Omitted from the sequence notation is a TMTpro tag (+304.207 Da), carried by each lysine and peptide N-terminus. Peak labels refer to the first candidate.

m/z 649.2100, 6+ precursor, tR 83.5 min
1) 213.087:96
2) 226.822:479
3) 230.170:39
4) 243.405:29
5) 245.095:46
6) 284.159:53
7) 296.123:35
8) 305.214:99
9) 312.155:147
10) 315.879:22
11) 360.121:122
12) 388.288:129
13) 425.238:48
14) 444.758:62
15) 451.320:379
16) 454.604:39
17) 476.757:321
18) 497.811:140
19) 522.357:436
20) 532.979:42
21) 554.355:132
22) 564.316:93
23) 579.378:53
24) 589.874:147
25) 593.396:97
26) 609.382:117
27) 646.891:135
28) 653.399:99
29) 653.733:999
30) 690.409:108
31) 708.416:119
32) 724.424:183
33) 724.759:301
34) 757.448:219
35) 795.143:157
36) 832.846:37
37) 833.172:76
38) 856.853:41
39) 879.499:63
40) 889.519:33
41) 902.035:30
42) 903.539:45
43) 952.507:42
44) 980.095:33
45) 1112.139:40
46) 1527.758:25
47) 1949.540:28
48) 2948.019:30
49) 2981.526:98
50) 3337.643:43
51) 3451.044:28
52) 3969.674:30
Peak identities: 451.320: y(1)+ +K, 522.357: y(2)+ +A, 593.396: y(3)+ +A, 708.416: y(4)+ +D, 952.507: y(6)+ +PM(ox), 476.757: y(6)++, 497.811: b(4)++, 554.355: b(5)++ +L, 589.874: b(6)++ +A, 646.891: b(7)++ +N, 690.409: b(8)++ +S, 980.095: b(10)++ +FK, 653.733: b(10)+++, 724.424: b(12)+++ +PD, 757.448: b(13)+++ +V, 795.143: b(14)+++ +I, 832.846: b(15)+++ +I, 444.758: y(6)-CH4SO++, 213.087: int. PD, 245.095: int. PM(ox), 312.155: int. PDV, 360.121: int. PM(ox)D, 425.238: int. PDVI, 305.214: cleaved tag, 724.759: b(12)+++ 13C, 833.172: b(15)+++ 13C
Match: KGAELANSFKPDVIIALGGGSPM(ox)DAAK
Assignment confidence: 99%
Runners-up: none found
Mods: oxidation on M23
Intensity explained: 73%
Cleavages seen: 15 of 26
Residues the ladder does not order: K1-E4, F9-K10, P11-D12, A16-S21, P22-M23

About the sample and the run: Digestion was done with trypsin. The measurements were made on Orbitrap Fusion Lumos.